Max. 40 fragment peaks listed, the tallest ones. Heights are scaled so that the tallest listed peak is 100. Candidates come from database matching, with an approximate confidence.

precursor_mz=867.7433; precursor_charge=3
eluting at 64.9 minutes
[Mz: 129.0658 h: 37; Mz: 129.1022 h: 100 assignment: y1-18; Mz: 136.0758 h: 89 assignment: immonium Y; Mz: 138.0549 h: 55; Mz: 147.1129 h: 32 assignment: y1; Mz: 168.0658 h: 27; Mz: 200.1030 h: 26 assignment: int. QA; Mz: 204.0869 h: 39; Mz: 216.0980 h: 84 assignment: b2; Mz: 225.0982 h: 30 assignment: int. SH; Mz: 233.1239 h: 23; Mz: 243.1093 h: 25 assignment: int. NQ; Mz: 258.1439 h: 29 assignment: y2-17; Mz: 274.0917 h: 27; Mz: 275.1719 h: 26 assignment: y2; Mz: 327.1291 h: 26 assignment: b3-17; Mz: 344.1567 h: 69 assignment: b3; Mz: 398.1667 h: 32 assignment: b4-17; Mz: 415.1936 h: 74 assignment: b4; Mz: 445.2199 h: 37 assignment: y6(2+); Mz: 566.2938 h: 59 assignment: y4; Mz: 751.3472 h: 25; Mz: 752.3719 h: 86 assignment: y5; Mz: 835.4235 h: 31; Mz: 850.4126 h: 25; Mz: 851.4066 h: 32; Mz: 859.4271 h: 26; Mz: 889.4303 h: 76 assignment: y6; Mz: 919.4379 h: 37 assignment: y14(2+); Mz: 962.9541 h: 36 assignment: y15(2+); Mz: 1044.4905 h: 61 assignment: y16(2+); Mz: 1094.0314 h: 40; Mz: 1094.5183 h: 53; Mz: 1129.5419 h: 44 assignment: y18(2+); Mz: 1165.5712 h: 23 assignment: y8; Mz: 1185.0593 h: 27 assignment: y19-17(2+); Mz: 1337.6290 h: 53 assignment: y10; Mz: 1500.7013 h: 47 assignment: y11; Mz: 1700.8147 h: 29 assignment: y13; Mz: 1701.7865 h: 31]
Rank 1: TNQAVYSHSLYGDYLHWYQQK
P(correct): 99%
Modified residues: none
Calculated monoisotopic mass: 2600.2084 Da
Precursor error: -0.1 ppm
Explained intensity: 73%
Bonds covered: 15 of 20
Order taken from the database: T1-N2, S9-L10, G12-D13, Y14-L15, Y18-Q19

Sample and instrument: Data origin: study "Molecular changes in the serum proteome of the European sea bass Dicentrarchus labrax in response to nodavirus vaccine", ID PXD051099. Organism of origin: Dicentrarchus labrax. The study characterises the serum proteome of European sea bass by shotgun proteomics and compares serum from fish vaccinated against red-spotted grouper nervous necrosis nodavirus (RGNNV) with serum from unvaccinated fish. The sample: material: blood serum. The proteins underwent trypsin digestion. Spectrometer: Orbitrap Exploris 480.